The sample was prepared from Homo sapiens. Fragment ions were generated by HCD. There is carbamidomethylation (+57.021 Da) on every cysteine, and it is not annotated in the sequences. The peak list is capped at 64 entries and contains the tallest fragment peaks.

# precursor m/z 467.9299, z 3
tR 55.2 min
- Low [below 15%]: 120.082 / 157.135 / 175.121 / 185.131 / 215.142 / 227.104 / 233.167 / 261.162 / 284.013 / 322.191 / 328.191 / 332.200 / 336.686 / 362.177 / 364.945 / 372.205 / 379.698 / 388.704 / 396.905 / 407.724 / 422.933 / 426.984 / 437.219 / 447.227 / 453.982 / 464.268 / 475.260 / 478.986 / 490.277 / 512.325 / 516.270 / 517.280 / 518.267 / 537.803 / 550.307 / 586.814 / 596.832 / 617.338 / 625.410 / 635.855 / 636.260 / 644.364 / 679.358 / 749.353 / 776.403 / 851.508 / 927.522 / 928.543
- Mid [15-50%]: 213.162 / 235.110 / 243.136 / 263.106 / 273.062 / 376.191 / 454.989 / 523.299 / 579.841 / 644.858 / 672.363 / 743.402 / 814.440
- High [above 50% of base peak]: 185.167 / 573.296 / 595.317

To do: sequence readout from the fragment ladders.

The 3+ precursor ion, m/z 467.9299, has neutral mass 1400.768 Da.

y series from the C-terminal end, starting value H2O + H+ (19.018):
y1 175.121: +156.103 = R
y2 322.191: +147.070 = F
y4 516.270: +194.079 = a mass that would fit G + H
y5 573.296: +57.026 = G
y6 672.363: +99.067 = V
y7 743.402: +71.039 = A
y8 814.440: +71.038 = A
y9 927.522: +113.082 = L/I
Remaining mass between the last y ion and MH+: 474.25 = a gap, not read here

b ladder as read from the N-terminus, with a proton (1.007) as the base:
b2 213.162: +212.155 = a mass that would fit L/I + V
b3 328.191: +115.029 = D
b4 475.260: +147.069 = F

From these steps alone: (212.155 Da)DFLAAVG(194.079 Da)FR. L stands for leucine or isoleucine, which have the same mass.

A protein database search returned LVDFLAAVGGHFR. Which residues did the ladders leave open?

LV weighs 212.152, for the gap of 212.155.
GH weighs 194.080, for the gap of 194.079.
Whole peptide: calculated 1400.756 Da, measured 1400.768.

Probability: 0.99
Peak annotations: imm F 120.08, int LA-CO 157.14, y(1) 175.12, int LA 185.13, a(2) 185.17, b(2) 213.16, int FL-CO 233.17, int DF-CO 235.11, int FL 261.16, int DF 263.11, y(2) 322.19, b(3) 328.19, int FLA 332.20, y(6)^2+ 336.69, int VDF 362.18, y(7)^2+ 372.21, int DFL 376.19, y(8)^2+ 407.72, int DFLA 447.23, y(9)^2+ 464.27, b(4) 475.26, y(4) 516.27, y(10)^2+ 537.80, y(5) 573.30, y(11)^2+ 595.32, y(6) 672.36, y(7) 743.40, y(8) 814.44, y(9) 927.52